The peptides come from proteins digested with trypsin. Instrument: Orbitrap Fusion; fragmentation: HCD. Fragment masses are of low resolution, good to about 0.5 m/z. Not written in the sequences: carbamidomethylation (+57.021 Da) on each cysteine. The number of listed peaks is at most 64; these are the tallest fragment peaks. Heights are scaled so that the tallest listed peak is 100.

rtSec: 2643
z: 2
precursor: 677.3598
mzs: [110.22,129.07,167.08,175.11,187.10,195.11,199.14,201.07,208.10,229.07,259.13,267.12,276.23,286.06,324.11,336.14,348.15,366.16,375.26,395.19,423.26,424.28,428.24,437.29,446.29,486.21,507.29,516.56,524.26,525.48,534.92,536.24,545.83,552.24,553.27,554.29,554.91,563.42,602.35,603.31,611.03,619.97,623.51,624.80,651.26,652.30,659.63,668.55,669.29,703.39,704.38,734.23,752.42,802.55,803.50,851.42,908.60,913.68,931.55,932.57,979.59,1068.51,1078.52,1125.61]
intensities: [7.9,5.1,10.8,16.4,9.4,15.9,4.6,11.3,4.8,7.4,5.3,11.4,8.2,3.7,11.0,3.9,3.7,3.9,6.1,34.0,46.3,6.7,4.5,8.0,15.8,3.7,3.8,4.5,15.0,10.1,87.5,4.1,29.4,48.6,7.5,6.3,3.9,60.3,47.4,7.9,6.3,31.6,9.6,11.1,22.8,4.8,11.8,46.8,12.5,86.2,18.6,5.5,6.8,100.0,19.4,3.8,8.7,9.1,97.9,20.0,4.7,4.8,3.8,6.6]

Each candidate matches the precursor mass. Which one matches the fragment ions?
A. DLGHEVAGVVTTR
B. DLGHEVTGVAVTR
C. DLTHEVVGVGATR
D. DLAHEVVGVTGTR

B: DLGHEVTGVAVTR.

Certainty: confident, 99%
Annotation:
  175.11 y1
  276.23 y2
  375.26 y3
  446.29 y4
  602.35 y6
  703.39 y7
  802.55 y8
  931.55 y9
  1068.51 y10
  534.92 y10 2+
  1125.61 y11
  563.42 y11 2+
  619.97 y12 2+
  229.07 b2
  286.06 b3
  423.26 b4
  552.24 b5
  651.26 b6
  752.42 b7
  908.60 b9
  979.59 b10
  1078.52 b11
  259.13 y2-NH3
  428.24 y4-H2O
  201.07 a2
  395.19 a4
  524.26 a5
  668.55 parent-H2O 2+
  110.22 Imm-H
  424.28 b4 13C
  553.27 b5 13C
  603.31 y6 13C
  652.30 b6 13C
  704.38 y7 13C
  803.50 y8 13C
  932.57 y9 13C